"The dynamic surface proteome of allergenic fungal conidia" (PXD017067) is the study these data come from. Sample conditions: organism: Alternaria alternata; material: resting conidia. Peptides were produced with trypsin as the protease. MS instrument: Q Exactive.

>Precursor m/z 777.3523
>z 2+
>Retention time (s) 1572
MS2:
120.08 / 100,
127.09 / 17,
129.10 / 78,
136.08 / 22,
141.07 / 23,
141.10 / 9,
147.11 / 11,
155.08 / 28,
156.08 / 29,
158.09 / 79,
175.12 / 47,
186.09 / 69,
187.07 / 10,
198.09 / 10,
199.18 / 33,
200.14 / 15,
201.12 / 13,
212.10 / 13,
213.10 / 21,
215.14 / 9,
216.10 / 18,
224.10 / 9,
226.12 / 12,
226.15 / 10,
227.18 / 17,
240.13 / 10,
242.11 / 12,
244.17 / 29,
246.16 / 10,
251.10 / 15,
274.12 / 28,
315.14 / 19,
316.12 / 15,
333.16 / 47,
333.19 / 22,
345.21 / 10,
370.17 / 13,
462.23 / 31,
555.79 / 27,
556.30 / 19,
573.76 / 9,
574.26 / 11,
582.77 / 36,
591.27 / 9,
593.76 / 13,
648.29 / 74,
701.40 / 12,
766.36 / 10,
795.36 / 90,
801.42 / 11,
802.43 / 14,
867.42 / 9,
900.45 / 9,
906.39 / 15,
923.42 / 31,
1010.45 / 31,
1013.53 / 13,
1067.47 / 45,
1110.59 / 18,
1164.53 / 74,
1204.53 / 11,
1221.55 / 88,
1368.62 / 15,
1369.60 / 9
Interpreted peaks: 175.12: y1, 246.16: y2, 333.19: y3, 462.23: y4, 591.27: y5, 648.29: y6, 795.36: y7, 923.42: y8, 1010.45: y9, 1067.47: y10, 1164.53: y11, 582.77: y11++, 1221.55: y12, 1368.62: y13, 186.09: b2, 333.16: b3, 573.76: y11-H2O++, 1204.53: y12-NH3, 315.14: b3-H2O, 158.09: a2, 127.09: internal-GP-CO, 155.08: internal-GP, 198.09: internal-SQ-H2O, 212.10: internal-GPG, 216.10: internal-SQ, 224.10: internal-PGS-H2O, 242.11: internal-PGS, 370.17: internal-PGSQ, 574.26: internal-PGSQFG, 120.08: immonium F
Leading candidate: NAFGPGSQFGEESAR
Chance of being right: 99%
Alternatives: none
Theoretical neutral mass: 1552.6906 Da; Mass error: -0.4 ppm; Intensity explained: 64%; Bonds covered: 13 of 14; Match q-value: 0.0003; Neutral mass: 1552.690 Da